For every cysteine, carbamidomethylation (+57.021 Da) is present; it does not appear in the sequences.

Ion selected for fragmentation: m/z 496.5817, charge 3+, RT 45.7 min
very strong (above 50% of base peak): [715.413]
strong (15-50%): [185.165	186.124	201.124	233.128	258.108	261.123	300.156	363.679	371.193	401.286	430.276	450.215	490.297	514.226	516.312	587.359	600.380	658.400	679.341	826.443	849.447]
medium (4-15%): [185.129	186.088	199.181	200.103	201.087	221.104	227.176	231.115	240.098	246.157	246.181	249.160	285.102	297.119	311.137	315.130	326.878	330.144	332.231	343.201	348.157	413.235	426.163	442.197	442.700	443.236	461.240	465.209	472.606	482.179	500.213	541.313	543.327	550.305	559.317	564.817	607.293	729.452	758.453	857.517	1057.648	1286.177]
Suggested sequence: NAEQAMQGAADILR [0.99]
Theoretical neutral mass: 1486.7198 Da | Precursor mass error: +2.3 ppm | Cleavages seen: 8 of 13 | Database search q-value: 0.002 | Precursor neutral mass: 1486.723 Da | Termini: one end was not made by the enzyme | Order not fixed by the main ion series: N1-A2, Q4-A5, M6-Q7, I12-R14
What each peak is: 401.286 = y3, 516.312 = y4, 587.359 = y5, 658.400 = y6, 715.413 = y7, 186.088 = b2, 315.130 = b3, 514.226 = b5, 826.443 = y8-NH3, 413.235 = y8-H2O^2+, 297.119 = b3-H2O, 426.163 = b4-NH3, 200.103 = int. GAA, 258.108 = int. AAD, 300.156 = int. ADI, 371.193 = int. AADI

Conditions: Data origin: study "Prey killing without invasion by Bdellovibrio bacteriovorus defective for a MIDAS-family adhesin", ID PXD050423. Proteomics of empty E. coli prey bdelloplasts left after predation by a Bdellovibrio bacteriovorus mutant lacking the MIDAS adhesin gene bd0875. The aim was to show that predator proteins secreted during failed invasion remain in the dead prey. A single enriched sample was analysed. The sample: organism: Escherichia coli prey with Bdellovibrio bacteriovorus predator; strain: B. bacteriovorus HD100 Δbd0875 on E. coli S17-1; material: empty bdelloplasts enriched by Percoll gradient; genotype: predator deletion of bd0875 (MIDAS adhesin). The peptides result from digestion with trypsin. Data were collected with HCD fragmentation on Q Exactive.